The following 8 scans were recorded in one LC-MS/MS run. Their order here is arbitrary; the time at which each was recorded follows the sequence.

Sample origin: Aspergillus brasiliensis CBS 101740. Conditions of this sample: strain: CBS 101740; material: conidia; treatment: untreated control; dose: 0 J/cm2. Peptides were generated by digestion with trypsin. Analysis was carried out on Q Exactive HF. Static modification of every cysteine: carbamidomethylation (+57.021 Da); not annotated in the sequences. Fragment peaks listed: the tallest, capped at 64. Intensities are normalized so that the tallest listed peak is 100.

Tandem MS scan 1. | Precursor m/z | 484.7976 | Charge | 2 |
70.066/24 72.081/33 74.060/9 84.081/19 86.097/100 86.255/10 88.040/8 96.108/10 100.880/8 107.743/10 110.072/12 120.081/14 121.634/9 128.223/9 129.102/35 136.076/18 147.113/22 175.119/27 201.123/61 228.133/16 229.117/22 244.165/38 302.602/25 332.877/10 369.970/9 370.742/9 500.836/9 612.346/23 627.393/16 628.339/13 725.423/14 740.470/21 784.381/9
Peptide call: DLLNRIPK [near certain]
Explained peaks:
70.066 → immonium P
84.081 → immonium K-NH3
86.097 → immonium L/I
88.040 → a1
129.102 → y1-H2O
147.113 → y1
201.123 → a2
228.133 → int. LN
229.117 → b2
244.165 → y2
370.742 → y6 2+
612.346 → b5
627.393 → y5
725.423 → b6
740.470 → y6
Recorded at 35.2 min

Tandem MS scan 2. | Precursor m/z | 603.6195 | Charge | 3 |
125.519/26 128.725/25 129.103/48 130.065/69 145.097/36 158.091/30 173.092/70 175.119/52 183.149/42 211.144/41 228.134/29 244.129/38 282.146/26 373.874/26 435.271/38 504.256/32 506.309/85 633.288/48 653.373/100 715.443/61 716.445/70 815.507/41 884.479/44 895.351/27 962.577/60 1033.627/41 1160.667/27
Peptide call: RFEAEM(+15.99)DNFFALFR [near certain]
Explained peaks:
158.091 → y1-NH3
175.119 → y1
435.271 → y3
504.256 → b4
506.309 → y4
633.288 → b5
653.373 → y5
895.351 → b7
Recorded at 76.9 min

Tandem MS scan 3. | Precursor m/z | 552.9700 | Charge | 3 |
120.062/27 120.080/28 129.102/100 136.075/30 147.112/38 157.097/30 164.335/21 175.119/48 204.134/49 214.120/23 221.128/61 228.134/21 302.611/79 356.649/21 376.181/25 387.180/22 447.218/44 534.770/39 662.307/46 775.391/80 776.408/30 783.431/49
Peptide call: VGNLGDKVVISQAGDGK [near certain]
Explained peaks:
129.102 → a2
147.112 → y1
157.097 → b2
204.134 → y2
228.134 → int. NL
376.181 → y4
447.218 → y5
662.307 → y7
775.391 → y8
783.431 → b8
Recorded at 29.4 min

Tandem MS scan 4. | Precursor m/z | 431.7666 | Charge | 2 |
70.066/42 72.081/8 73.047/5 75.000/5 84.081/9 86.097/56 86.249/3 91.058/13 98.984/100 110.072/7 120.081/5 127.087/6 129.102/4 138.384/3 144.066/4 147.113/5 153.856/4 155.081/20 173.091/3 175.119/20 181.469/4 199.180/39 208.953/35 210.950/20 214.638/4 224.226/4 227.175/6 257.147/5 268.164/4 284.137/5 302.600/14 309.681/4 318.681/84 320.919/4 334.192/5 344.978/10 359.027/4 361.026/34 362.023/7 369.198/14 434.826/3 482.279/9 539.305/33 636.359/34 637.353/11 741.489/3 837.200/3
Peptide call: LIPGIGHR [near certain]
Explained peaks:
70.066 → immonium P
86.097 → immonium L/I
110.072 → immonium H
127.087 → int. PG-CO
155.081 → int. PG
175.119 → y1
199.180 → a2
227.175 → b2
268.164 → int. IPG
318.681 → y6 2+
369.198 → y3
482.279 → y4
539.305 → y5
636.359 → y6
Recorded at 20.8 min

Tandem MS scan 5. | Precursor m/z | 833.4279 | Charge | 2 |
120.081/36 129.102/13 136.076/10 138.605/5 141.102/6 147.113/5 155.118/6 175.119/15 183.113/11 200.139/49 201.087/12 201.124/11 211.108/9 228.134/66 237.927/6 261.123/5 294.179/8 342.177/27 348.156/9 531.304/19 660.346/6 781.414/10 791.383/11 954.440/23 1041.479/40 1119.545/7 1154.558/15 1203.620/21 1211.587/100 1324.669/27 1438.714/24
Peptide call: NLNIGLSYMEGWLR [near certain]
Explained peaks:
136.076 → immonium Y
175.119 → y1
183.113 → int. LS-H2O
200.139 → a2
201.124 → int. LS
211.108 → b2-NH3
228.134 → b2
342.177 → b3
531.304 → y4
660.346 → y5
791.383 → y6
954.440 → y7
1041.479 → y8
1154.558 → y9
1211.587 → y10
1324.669 → y11
1438.714 → y12
Recorded at 83.5 min

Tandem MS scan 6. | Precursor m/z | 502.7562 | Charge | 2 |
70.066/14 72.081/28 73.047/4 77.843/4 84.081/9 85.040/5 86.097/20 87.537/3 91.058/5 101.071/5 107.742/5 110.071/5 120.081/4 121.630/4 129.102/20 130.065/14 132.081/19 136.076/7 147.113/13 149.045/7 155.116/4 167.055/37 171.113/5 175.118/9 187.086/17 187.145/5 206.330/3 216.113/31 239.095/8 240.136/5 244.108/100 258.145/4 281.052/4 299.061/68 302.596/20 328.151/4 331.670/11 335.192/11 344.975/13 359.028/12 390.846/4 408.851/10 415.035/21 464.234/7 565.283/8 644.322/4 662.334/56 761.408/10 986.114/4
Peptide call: GWVPTESTK [near certain]
Explained peaks:
70.066 → immonium P
72.081 → immonium V
84.081 → immonium K-NH3
129.102 → y1-H2O
147.113 → y1
216.113 → a2
244.108 → b2
328.151 → int. PTE
331.670 → y6 2+
335.192 → y3
464.234 → y4
565.283 → y5
644.322 → y6-H2O
662.334 → y6
761.408 → y7
Recorded at 29.5 min

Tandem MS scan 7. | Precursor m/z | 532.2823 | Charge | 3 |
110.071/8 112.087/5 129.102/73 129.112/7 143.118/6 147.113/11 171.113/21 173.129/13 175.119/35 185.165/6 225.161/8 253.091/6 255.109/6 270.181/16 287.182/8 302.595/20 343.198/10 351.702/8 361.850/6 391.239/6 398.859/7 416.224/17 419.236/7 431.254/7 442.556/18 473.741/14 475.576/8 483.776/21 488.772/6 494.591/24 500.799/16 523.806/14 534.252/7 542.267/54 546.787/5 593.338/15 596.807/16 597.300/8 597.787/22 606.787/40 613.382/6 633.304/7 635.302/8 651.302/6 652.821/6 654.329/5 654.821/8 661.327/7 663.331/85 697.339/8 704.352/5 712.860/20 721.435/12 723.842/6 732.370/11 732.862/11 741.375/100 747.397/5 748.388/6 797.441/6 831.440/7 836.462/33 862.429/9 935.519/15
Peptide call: IGVLEHDEEKGGRR [near certain]
Explained peaks:
110.071 → immonium H
112.087 → immonium R-NH3
129.112 → immonium R
143.118 → a2
171.113 → b2
175.119 → y1
253.091 → int. HD
270.181 → b3
287.182 → y5 2+
351.702 → y6 2+
416.224 → y7 2+
442.556 → y11 3+
473.741 → y8 2+
475.576 → y12 3+
542.267 → y9 2+
597.787 → y10-H2O 2+
606.787 → y10 2+
654.329 → y11-H2O 2+
654.821 → y11-NH3 2+
663.331 → y11 2+
704.352 → y12-NH3 2+
712.860 → y12 2+
732.370 → y13-H2O 2+
732.862 → y13-NH3 2+
741.375 → y13 2+
831.440 → y7
Further peaks fit a co-eluting peptide: KVDKAYALR [z=2] - b3 343.198, y5 593.338, y6 721.435, y7 836.462
Recorded at 7.6 min

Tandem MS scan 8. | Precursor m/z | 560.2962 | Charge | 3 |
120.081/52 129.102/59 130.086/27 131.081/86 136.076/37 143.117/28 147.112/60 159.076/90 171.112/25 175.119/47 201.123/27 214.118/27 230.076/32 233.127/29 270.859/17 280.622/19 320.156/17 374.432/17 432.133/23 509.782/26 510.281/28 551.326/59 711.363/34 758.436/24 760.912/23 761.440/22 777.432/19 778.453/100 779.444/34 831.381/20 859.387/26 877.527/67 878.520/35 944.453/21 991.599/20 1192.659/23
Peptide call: SAVNDDSLVNLTFKR [near certain]
Explained peaks:
120.081 → immonium F
131.081 → a2
143.117 → int. AV-CO
159.076 → b2
171.112 → int. AV
175.119 → y1
201.123 → int. SL
214.118 → int. VN
230.076 → int. ND
432.133 → int. NDDS
551.326 → y4
711.363 → y12 2+
760.912 → y13 2+
761.440 → y6-NH3
778.453 → y6
877.527 → y7
1192.659 → y10
Recorded at 51.1 min